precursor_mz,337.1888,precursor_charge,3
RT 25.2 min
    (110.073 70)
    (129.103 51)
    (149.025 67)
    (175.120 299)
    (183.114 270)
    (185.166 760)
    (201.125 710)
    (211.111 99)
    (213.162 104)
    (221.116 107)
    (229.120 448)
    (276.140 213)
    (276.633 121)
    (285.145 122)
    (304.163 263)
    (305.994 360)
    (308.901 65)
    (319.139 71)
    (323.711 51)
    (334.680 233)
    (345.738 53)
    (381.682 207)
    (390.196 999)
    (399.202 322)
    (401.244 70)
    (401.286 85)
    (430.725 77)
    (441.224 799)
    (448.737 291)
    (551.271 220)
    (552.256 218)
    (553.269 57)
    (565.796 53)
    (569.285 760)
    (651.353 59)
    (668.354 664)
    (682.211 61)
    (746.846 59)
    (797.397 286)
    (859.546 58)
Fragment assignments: 110.073 = immonium H, 175.120 = y1, 185.166 = a2, 201.125 = internal VE-CO, 211.111 = internal VE-H2O, 213.162 = b2, 221.116 = y3++, 229.120 = internal VE, 276.140 = y4-H2O++, 276.633 = y4-NH3++, 285.145 = y4++, 304.163 = y2, 334.680 = y5++, 390.196 = y6-H2O++, 399.202 = y6++, 441.224 = y3, 448.737 = y7++, 551.271 = y4-H2O, 552.256 = y4-NH3, 569.285 = y4, 668.354 = y5, 797.397 = y6
Ranked matches:
1. LVEVQHER (0.99)
Modified residues: none | Formula: C43H72N14O14 | Theoretical neutral mass: 1008.5352 Da | Error: +9.2 ppm | From protein: Integrator complex subunit 1 (INTS1, Q8N201) | Taxon: Homo sapiens | Neutral mass: 1008.545 Da | Residues the ladder does not order: none

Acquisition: Sample species: Homo sapiens. How were the ions fragmented? By HCD.